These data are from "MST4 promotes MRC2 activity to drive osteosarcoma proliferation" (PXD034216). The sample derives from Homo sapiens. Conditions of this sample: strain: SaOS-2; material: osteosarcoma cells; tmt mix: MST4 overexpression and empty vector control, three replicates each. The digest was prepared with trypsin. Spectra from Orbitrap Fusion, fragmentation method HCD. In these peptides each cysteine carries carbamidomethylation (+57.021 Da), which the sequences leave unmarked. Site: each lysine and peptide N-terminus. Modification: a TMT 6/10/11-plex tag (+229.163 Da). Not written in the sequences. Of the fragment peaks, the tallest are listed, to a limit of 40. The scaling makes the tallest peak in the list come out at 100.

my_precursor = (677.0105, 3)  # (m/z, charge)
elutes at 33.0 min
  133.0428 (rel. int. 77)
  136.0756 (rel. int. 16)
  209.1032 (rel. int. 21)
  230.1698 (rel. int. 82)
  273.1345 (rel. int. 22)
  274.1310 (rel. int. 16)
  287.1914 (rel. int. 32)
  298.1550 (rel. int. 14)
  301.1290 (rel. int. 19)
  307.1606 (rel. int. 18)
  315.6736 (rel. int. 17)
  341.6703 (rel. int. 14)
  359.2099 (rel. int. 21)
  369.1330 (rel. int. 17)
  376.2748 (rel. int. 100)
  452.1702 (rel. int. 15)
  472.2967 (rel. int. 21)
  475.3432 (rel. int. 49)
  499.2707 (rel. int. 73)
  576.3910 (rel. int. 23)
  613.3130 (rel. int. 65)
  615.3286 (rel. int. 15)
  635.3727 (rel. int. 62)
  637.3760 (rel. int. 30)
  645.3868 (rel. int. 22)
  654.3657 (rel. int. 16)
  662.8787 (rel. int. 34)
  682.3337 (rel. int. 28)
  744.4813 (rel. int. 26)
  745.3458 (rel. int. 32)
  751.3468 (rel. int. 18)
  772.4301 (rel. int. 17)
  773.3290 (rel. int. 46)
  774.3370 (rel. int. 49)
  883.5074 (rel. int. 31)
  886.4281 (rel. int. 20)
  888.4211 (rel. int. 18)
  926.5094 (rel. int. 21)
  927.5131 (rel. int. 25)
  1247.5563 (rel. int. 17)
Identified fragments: y(1)+ at 376.2748 | y(3)+ at 576.3910 | y(5)+ at 744.4813 | b(5)+ at 751.3468 | cleaved tag at 230.1698
Proposed sequence: STSMDSGSSESPASLK
Conf.: 90%
Calculated mass: 2028.0087 Da | Error: +0.5 ppm | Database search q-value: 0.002 | Source protein: Intersectin-1 (ITSN1, Q15811) | Protein's organism: Homo sapiens | Measured neutral mass: 2028.010 Da